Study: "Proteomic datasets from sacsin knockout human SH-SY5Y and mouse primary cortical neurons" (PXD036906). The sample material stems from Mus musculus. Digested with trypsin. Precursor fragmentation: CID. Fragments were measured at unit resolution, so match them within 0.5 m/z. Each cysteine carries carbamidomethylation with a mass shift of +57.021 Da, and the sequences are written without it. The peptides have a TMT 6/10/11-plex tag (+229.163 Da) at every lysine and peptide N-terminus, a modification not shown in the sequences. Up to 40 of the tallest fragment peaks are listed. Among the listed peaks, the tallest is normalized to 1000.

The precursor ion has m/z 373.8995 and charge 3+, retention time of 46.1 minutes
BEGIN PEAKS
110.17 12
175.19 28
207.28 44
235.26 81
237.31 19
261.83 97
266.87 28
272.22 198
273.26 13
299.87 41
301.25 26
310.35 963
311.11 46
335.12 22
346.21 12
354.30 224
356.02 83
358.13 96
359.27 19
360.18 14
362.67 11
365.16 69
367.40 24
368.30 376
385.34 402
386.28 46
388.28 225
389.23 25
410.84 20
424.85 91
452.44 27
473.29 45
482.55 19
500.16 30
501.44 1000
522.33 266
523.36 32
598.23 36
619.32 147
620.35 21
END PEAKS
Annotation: 175.19 y1 | 261.83 y4++ | 272.22 y2 | 299.87 b4++ | 310.35 y5++ | 385.34 y3 | 386.28 y3 isotope | 388.28 b2 | 389.23 b2 isotope | 424.85 b6++ | 501.44 b3 | 522.33 y4 | 523.36 y4 isotope | 619.32 y5 | 620.35 y5 isotope
ID: SAIPHLPR
ID confidence: 99%
Other candidates: none
Intensity explained: 72% | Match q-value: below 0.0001 | Protein's organism: Mus musculus | Measured neutral mass: 1118.677 Da | Order not shown by the fragments: S1-A2